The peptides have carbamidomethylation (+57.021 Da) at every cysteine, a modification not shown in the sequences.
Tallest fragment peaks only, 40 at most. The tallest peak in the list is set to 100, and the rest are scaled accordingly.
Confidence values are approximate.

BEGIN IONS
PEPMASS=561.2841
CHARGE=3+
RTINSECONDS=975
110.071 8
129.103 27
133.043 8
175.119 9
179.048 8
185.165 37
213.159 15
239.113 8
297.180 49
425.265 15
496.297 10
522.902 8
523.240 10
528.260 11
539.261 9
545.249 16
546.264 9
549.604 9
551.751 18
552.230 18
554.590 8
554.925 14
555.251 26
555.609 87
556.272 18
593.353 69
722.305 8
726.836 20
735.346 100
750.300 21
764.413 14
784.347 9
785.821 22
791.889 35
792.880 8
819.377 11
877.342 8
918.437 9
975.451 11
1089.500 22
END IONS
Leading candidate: VICRACGTGNPAHLR (0.99)
Mods: only the fixed ones | Formula: C68H116N26O20S2 | Mass error: +0.2 ppm | Backbone bonds with an ion: 8 of 14 | Precursor neutral mass: 1680.830 Da | Residues the ladder does not order: C3-T8, H13-L14
Peaks accounted for: imm. H at 110.071, imm. C(cam) at 133.043, y(1) at 175.119, a(2) at 185.165, b(2) at 213.159, y(5)^2 at 297.180, y(3) at 425.265, y(4) at 496.297, y(14)^3 at 528.260, b(10)^2 at 545.249, parent-NH3^3 at 555.609, y(5) at 593.353, y(13)-NH3^2 at 726.836, y(13)^2 at 735.346, y(7) at 764.413, y(14)^2 at 791.889, b(8) at 918.437, b(9) at 975.451, b(10) at 1089.500

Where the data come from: Sample details: run type: standard. Fragmentation = HCD. Source: synthetic peptides.